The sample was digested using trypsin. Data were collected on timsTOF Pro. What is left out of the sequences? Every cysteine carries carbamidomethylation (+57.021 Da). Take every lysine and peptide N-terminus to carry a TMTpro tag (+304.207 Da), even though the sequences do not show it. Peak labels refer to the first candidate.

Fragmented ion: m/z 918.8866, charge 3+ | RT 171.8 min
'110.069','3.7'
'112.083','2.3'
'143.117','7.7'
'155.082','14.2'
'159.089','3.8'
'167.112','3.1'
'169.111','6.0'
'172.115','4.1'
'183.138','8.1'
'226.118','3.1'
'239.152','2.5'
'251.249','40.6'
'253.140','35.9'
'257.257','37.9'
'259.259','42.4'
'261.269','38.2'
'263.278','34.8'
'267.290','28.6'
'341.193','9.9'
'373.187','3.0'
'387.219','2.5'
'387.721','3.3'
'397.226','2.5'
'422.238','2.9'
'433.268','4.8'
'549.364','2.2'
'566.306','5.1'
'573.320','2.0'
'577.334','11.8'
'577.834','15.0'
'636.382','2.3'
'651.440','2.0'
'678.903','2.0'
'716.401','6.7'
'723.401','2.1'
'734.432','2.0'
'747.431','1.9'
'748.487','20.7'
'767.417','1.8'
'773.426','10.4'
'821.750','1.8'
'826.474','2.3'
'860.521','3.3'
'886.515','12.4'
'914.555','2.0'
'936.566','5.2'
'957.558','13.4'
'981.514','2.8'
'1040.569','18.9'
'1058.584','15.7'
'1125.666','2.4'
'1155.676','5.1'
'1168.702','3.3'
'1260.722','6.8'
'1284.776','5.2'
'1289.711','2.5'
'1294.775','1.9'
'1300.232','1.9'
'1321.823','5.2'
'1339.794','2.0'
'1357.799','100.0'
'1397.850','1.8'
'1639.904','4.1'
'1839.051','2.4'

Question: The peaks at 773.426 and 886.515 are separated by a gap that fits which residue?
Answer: Delta = 113.089; match: leucine or isoleucine (L/I) (residue mass 113.084).

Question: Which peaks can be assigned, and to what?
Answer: y3 at 651.44, y4 at 748.49, y6 at 936.57, y11 at 1357.80, b1 at 433.27, b3 at 716.40, b4 at 773.43, b5 at 886.52, b6 at 957.56, b7 at 1058.58, b9 at 1284.78, b10 at 1397.85, y11-H2O at 1339.79, b7-H2O at 1040.57, int PGA at 226.12, int PPGAV at 422.24, imm(W) at 159.09

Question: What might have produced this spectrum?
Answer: QPWGLATLLLPPGAVSTPLSK
Estimated confidence: very strong, 99%

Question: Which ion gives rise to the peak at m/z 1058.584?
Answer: Identity of m/z 1058.584: b7 - the first 7 residues (QPWGLAT), charge 1+.

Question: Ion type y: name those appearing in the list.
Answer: y3, y4, y6 and y11.

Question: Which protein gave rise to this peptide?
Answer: Poly(A) RNA polymerase, mitochondrial (LOC100759832, A0A8C2MDN0), residues 526 to 546 (other genes whose proteins hold it: 1).